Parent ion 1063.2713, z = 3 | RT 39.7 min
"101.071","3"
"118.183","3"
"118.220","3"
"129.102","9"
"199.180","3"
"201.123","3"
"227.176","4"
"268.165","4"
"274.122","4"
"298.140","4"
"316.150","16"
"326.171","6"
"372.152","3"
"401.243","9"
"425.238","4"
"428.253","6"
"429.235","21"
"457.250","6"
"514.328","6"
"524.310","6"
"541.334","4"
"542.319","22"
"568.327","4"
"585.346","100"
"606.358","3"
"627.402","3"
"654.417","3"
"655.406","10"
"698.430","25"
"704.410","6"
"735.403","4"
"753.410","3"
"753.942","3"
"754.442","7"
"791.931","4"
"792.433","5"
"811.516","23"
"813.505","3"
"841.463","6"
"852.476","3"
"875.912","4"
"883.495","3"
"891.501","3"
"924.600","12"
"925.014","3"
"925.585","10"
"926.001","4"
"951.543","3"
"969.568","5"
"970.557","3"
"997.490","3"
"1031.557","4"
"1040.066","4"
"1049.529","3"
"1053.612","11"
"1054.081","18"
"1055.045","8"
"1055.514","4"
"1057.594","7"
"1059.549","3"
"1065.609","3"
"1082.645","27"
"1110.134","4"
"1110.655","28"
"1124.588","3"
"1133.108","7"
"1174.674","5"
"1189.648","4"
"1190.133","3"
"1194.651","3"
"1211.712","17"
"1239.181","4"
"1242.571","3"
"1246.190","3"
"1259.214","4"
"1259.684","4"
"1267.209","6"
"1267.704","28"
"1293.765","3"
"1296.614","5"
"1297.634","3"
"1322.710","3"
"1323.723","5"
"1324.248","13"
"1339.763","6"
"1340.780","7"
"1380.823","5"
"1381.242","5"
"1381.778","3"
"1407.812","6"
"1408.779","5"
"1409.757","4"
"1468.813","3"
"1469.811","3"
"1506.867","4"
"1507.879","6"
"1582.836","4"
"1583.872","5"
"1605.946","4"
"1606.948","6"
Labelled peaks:
101.071 Imm-Q
129.102 y(1)-H2O
199.180 internal-IL-CO
201.123 b(2)
227.176 internal-IL
298.140 b(3)-H2O
316.150 b(3)
326.171 internal-PLD
372.152 internal-NEQ
425.238 internal-PLDV
428.253 internal-LGEK
429.235 b(4)
524.310 b(5)-H2O
542.319 b(5)
568.327 y(5)-NH3
585.346 y(5)
606.358 y(11)^2
655.406 b(6)
698.430 y(6)
704.410 b(13)^2
753.942 b(14)^2
791.931 y(14)^2
792.433 y(14)^2 iso1
811.516 y(7)
841.463 b(8)
924.600 y(8)
925.014 b(17)^2
951.543 b(9)-H2O
969.568 b(9)
1057.594 precursor-NH3^3
1065.609 b(10)-NH3
1082.645 b(10)
1110.134 y(20)^2
1110.655 y(10)
1211.712 y(11)
1267.209 y(23)^2
1339.763 y(12)
1407.812 b(13)
1468.813 y(13)
1469.811 y(13) iso1
1506.867 b(14)
1507.879 b(14) iso1
1582.836 y(14)
1605.946 b(15)
1606.948 b(15) iso1
Putative IDs:
* LSDILLGEKIPLDVVNEQTGEIIIPANRK (0.99)
Modified residues: none; Precursor error: +1.8 ppm; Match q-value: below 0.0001; Measured neutral mass: 3186.792 Da; Residues whose order the peaks leave open: L1-S2, G7-E8, P11-D13, G20-E21, P25-K29

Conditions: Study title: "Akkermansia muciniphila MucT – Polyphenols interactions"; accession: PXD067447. This sample is of Akkermansia muciniphila ATCC BAA-835 origin. Proteolysis: trypsin. Which instrument and fragmentation? Orbitrap Exploris 480 and HCD.